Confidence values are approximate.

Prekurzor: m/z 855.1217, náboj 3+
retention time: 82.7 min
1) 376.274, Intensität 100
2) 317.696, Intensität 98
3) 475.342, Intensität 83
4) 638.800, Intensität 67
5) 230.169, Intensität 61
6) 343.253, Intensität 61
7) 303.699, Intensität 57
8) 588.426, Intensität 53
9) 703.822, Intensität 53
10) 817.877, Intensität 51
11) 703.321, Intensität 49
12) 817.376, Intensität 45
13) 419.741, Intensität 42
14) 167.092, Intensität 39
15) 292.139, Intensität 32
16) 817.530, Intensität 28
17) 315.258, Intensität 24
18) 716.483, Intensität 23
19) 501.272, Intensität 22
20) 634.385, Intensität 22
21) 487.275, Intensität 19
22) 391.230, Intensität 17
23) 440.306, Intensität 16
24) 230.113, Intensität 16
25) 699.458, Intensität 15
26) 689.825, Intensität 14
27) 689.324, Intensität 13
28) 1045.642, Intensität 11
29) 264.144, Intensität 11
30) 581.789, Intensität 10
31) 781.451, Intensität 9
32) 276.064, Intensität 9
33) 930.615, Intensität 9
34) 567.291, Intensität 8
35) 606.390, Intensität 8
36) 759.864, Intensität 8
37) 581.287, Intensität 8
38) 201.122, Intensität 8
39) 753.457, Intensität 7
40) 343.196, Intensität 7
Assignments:
mz,ion
230.113,internal TQ
230.169,intact tag
264.144,internal PH[Carbamidomethyl]-CO
276.064,internal C[Carbamidomethyl]D
292.139,internal PH[Carbamidomethyl]
315.258,a1
317.696,b3²⁺
343.196,internal LTQ
343.253,b1
376.274,y1
391.230,b4²⁺
419.741,b5²⁺
440.306,b2
475.342,y2
501.272,b6²⁺
581.287,b7²⁺
581.789,b7²⁺ isotope
588.426,y3
606.390,a3
634.385,b3
638.800,b8²⁺
699.458,y4-NH3
703.321,b9²⁺
703.822,b9²⁺ isotope
716.483,y4
753.457,a4
759.864,b10²⁺
781.451,b4
817.376,b11²⁺
817.530,y5
817.877,b11²⁺ isotope
930.615,y6
1045.642,y7
Best candidate: [TMT6plex]-IPH[Carbamidomethyl]FGYC[Carbamidomethyl]DEIDLTQLVK[TMT6plex] (probable)
Modifications: a TMT 6/10/11-plex tag on the N-terminus, carbamidomethylation on H3, carbamidomethylation on C7 and a TMT 6/10/11-plex tag on K17 | Elemental formula: C111[13C]8H185N25[15N]2O33S | Mass error: -4.9 ppm | Explained intensity: 87% | Backbone bonds with an ion: 16 of 16 | Protein match: Lipoamide acyltransferase component of branched-chain alpha-keto acid dehydrogenase complex, mitochondrial (Dbt, P53395) | Position in protein: 273-289 | Species: Mus musculus | Observed mass: 2562.343 Da | Residues whose order the peaks leave open: none

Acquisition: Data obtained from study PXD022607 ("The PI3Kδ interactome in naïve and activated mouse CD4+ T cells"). The sample under study is from Mus musculus. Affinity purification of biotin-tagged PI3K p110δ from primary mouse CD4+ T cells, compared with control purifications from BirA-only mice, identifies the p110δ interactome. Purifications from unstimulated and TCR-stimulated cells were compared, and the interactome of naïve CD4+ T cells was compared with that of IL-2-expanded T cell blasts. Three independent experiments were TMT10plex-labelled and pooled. Experimental condition: material: CD4+ T cell blasts; extract: streptavidin affinity purification; mixed: p110δ-AviTag vs control pull-down, unstimulated vs TCR-stimulated. The digesting enzyme was trypsin. The measurements used Q Exactive Plus as the mass spectrometer and HCD for fragmentation.